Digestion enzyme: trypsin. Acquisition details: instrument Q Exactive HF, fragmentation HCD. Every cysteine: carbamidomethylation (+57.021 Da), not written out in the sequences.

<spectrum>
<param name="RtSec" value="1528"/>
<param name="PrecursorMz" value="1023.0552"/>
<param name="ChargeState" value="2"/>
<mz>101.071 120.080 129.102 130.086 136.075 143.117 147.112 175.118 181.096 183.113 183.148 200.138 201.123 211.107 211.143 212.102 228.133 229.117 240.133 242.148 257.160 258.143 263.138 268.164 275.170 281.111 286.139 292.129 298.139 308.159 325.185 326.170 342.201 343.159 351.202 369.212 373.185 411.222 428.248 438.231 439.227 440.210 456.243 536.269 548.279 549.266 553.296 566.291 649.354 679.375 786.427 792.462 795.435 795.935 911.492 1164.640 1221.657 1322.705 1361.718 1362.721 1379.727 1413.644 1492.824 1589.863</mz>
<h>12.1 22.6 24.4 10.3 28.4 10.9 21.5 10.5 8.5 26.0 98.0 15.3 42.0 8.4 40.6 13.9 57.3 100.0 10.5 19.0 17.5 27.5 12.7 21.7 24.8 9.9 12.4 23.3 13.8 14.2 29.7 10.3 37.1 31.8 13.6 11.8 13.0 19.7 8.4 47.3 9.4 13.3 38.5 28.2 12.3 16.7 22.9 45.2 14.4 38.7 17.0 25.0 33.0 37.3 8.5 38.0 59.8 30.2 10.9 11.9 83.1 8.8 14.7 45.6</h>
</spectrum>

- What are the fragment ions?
  y1 +K at 147.112; y2 +Q at 275.170; y3 +Y at 438.231; y4 +Q at 566.291; y5 +L at 679.375; y6 +L at 792.462; y9 +PFQ at 1164.640; y10 +G at 1221.657; y11 +T at 1322.705; y12 +G at 1379.727; y14 +PI at 1589.863; y14²⁺ at 795.435; b2 +ID at 229.117; b3 +L at 342.201; b4 +N at 456.243; b5 +P at 553.296; y1-H2O at 129.102; y1-NH3 at 130.086; y2-H2O at 257.160; y2-NH3 at 258.143; y4-H2O at 548.279; y4-NH3 at 549.266; y12-H2O at 1361.718; y14-H2O²⁺ at 786.427; b2-H2O at 211.107; b5-NH3 at 536.269; b6-NH3 at 649.354; a2 at 201.123; a4 at 428.248; int. PI-CO at 183.148; int. LN-CO at 200.138; int. PI at 211.143; int. NP at 212.102; int. LN at 228.133; int. QL at 242.148; int. PIG at 268.164; int. QY at 292.129; int. LNP at 325.185; int. DLN at 343.159; int. PIGT at 369.212; int. PFQ at 373.185; int. DLNP at 440.210; immonium Q at 101.071; immonium F at 120.080; immonium Y at 136.075; y14²⁺+i at 795.935; y12-H2O+i at 1362.721

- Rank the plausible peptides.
  IDLNPIGTGPFQLLQYQK (99%)

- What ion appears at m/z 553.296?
  The signal at m/z 553.296 is annotated b5: the first 5 residues (IDLNP), charge 1+.

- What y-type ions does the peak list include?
  y1, y2, y3, y4, y5, y6, y9, y10, y11, y12 and y14.